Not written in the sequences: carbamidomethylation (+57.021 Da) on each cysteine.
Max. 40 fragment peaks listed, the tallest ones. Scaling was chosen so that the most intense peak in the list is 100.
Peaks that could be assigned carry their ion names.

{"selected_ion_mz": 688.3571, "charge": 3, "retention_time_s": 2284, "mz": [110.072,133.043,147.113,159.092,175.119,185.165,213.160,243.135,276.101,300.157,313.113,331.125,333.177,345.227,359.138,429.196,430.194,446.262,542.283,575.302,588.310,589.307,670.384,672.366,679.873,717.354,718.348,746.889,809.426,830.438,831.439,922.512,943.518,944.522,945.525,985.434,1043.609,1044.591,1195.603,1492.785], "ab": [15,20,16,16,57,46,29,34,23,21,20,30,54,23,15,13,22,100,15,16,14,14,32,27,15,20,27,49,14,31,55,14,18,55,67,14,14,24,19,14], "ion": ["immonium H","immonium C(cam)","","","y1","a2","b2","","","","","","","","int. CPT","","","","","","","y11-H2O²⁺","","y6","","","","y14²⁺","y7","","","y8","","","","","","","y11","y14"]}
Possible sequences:
1. VICPTPSITGN(+0.98)LHGPTELR: 85%
Mods: deamidation on N11
Calculated monoisotopic mass: 2062.0517 Da
Explained intensity: 30%
Backbone bonds with an ion: 7 of 18
Protein match: Desmoglein 3 (DSG3, E1BM91)
Residues: 954-972
Measured neutral mass: 2062.049 Da
Order taken from the database: V1-I2, C3-T5, P6-I8, T9-N11, G14-L18

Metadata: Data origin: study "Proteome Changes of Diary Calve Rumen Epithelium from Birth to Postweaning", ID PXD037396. Taxonomy: Bos taurus. Sample details: strain: Holstein; material: rumen epithelium. Protease used: trypsin. Acquisition: HCD on Q Exactive HF.